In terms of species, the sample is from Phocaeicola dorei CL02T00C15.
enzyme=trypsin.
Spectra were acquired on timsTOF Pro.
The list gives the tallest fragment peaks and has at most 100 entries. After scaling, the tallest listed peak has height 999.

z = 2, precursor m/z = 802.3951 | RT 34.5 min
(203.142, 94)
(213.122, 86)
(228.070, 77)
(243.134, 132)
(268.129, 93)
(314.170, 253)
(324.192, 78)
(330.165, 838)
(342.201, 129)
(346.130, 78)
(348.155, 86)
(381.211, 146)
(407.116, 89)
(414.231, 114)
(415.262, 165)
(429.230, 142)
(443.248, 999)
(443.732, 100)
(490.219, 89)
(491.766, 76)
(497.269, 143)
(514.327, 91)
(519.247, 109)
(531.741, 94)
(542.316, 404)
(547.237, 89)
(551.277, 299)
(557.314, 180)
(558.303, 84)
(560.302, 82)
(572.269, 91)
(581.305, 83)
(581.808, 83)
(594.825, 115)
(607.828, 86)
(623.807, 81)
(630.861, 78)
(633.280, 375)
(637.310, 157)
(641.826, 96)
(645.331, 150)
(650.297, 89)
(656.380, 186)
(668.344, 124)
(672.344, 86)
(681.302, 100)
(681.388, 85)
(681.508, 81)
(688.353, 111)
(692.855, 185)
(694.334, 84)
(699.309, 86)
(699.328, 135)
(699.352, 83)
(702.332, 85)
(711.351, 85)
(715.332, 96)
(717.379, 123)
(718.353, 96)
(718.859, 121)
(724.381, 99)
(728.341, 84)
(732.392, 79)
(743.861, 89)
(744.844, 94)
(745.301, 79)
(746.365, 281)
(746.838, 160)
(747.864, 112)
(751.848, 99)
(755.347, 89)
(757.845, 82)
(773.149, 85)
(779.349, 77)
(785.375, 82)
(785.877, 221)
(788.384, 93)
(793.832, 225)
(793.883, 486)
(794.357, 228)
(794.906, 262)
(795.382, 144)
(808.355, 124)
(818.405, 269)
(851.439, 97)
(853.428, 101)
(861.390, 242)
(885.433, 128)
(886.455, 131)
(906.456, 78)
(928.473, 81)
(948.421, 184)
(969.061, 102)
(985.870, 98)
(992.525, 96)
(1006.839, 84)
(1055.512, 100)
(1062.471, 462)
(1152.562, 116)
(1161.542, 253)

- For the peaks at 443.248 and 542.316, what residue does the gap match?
  They sit 99.068 apart, and that matches valine (V) (residue mass 99.068).

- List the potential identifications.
  SIEIVNSDINNEEK
Chance of being right: 0.99

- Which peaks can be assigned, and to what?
  * 519.25 = y4+
* 633.28 = y5+
* 746.37 = y6+
* 861.39 = y7+
* 948.42 = y8+
* 1062.47 = y9+
* 531.74 = y9++
* 1161.54 = y10+
* 702.33 = y12++
* 330.17 = b3+
* 443.25 = b4+
* 542.32 = b5+
* 572.27 = y10-H2O++
* 793.88 = prec-NH3++
* 324.19 = internal-EIV-H2O
* 342.20 = internal-EIV
* 414.23 = internal-IVNS

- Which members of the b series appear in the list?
  b3, b4 and b5.

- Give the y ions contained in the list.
  y4, y5, y6, y7, y8, y9, y10 and y12.